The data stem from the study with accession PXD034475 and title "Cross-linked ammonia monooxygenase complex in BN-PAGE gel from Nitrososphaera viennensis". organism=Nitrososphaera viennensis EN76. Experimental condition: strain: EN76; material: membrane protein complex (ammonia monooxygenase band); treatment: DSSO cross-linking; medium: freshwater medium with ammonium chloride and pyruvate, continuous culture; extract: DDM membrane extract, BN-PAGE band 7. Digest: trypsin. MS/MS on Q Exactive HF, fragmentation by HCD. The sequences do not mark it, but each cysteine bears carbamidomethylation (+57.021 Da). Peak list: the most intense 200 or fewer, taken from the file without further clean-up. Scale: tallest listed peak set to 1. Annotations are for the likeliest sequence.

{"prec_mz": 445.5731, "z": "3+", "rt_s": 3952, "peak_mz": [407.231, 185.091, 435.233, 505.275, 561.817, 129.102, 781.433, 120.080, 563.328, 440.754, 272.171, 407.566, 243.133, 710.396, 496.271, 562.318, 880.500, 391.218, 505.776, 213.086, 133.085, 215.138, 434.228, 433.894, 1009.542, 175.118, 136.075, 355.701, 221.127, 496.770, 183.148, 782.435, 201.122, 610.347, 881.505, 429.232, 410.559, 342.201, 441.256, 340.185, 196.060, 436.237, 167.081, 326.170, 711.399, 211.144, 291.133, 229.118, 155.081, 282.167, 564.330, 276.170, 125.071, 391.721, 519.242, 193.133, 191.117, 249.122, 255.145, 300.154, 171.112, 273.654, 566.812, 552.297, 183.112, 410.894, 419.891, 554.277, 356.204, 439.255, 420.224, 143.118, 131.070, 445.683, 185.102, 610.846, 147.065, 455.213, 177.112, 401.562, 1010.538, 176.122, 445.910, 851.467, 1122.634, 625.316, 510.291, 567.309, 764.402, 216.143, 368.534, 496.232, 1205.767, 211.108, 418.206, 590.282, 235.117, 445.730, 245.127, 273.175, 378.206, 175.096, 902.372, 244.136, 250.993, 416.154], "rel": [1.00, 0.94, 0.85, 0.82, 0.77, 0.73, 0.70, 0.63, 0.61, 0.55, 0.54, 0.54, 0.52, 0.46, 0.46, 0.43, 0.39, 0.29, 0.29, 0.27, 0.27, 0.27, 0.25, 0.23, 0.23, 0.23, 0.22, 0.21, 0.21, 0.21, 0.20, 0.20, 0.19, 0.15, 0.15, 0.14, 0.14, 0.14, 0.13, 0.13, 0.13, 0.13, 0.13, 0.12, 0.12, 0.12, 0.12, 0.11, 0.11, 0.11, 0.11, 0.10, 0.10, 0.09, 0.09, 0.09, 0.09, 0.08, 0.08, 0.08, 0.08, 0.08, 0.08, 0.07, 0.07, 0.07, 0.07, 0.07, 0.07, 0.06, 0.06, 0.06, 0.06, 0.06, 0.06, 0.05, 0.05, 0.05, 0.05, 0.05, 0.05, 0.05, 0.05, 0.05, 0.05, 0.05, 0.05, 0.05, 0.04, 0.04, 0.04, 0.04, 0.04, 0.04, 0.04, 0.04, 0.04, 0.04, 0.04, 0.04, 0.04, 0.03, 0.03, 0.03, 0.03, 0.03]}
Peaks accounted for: 120.080 [immonium F], 136.075 [immonium Y], 143.118 [int(VA-CO)], 171.112 [int(VA)], 175.118 [y1], 176.122 [y1 iso1], 183.148 [int(PL-CO)], 185.091 [a2], 201.122 [int(EV-CO)], 211.108 [int(EV-H2O)], 211.144 [int(PL)], 213.086 [b2], 215.138 [int(LE-CO)], 216.143 [int(LE-CO) iso1], 229.118 [int(EV)], 243.133 [int(LE)], 244.136 [int(LE) iso1], 255.145 [y2-NH3], 272.171 [y2], 273.175 [y2 iso1], 273.654 [y4-NH3(2+)], 276.170 [int(FK)], 282.167 [y4(2+)], 300.154 [int(EVA)], 326.170 [b3], 340.185 [int(PLE)], 342.201 [int(LEV)], 355.701 [y5(2+)], 356.204 [y5(2+) iso1], 391.218 [y6(2+)], 391.721 [y6(2+) iso1], 407.231 [y10(3+)], 407.566 [y10(3+) iso1], 418.206 [y3-NH3], 435.233 [y3], 436.237 [y3 iso1], 439.255 [int(PLEV)], 440.754 [y7(2+)], 441.256 [y7(2+) iso1], 455.213 [b4], 496.271 [y8-H2O(2+)], 496.770 [y8-H2O(2+) iso1], 505.275 [y8(2+)], 505.776 [y8(2+) iso1], 510.291 [int(PLEVA)], 554.277 [b5], 561.817 [y9(2+)], 562.318 [y9(2+) iso1], 563.328 [y4], 564.330 [y4 iso1], 610.347 [y10(2+)], 610.846 [y10(2+) iso1], 625.316 [b6], 710.396 [y5], 711.399 [y5 iso1], 764.402 [y6-NH3], 781.433 [y6], 782.435 [y6 iso1], 880.500 [y7], 881.505 [y7 iso1], 1009.542 [y8], 1010.538 [y8 iso1], 1122.634 [y9]
Likeliest peptide: DPLEVAFKYPR (99%)
Chemical formula: C63H95N15O17
Monoisotopic mass: 1333.7030 Da
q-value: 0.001
Protein match: Ammonia-monooxygenase subunit A (amoA, F4N9Y5)
Stretches of unproven order: none